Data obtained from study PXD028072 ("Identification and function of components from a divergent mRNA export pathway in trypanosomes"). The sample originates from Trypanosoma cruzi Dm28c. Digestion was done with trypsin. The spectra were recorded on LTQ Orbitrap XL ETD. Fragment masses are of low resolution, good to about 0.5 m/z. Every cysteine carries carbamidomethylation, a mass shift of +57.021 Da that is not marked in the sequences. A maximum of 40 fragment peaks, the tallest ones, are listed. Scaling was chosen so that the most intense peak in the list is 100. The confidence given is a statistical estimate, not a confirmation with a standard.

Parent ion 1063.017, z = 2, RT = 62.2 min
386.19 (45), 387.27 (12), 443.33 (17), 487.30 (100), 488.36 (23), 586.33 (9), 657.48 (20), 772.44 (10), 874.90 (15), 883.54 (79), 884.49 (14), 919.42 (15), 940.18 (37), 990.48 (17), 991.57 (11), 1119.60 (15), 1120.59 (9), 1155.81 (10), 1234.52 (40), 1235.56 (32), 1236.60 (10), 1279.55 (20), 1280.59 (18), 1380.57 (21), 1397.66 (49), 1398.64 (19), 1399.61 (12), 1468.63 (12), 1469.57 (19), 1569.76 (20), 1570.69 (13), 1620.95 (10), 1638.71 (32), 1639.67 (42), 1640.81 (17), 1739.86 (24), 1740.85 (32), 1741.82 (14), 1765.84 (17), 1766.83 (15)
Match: FVLPVTAYDEAM[Oxidation]DAVTPNR (prob. 99%)
Mods: oxidation on M12 | Chemical formula: C94H145N23O31S | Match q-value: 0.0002 | Precursor neutral mass: 2124.019 Da | Stretches of unproven order: F1-V2, P4-V5, D13-A14, P17-R19
Interpreted peaks: {"386.19": "y3+", "387.27": "y3+ iso1", "487.30": "y4+", "488.36": "y4+ iso1", "586.33": "y5+", "657.48": "b6+ or y6+", "772.44": "y7+", "883.54": "y16++", "919.42": "y8+", "940.18": "y17++", "990.48": "y9+", "991.57": "y9+ iso1", "1119.60": "y10+", "1120.59": "y10+ iso1", "1234.52": "y11+", "1235.56": "y11+ iso1", "1380.57": "y12-NH3+", "1397.66": "y12+", "1398.64": "y12+ iso1", "1468.63": "y13+", "1569.76": "y14+", "1570.69": "y14+ iso1", "1638.71": "b15+", "1739.86": "b16+", "1765.84": "y16+", "1766.83": "y16+ iso1"}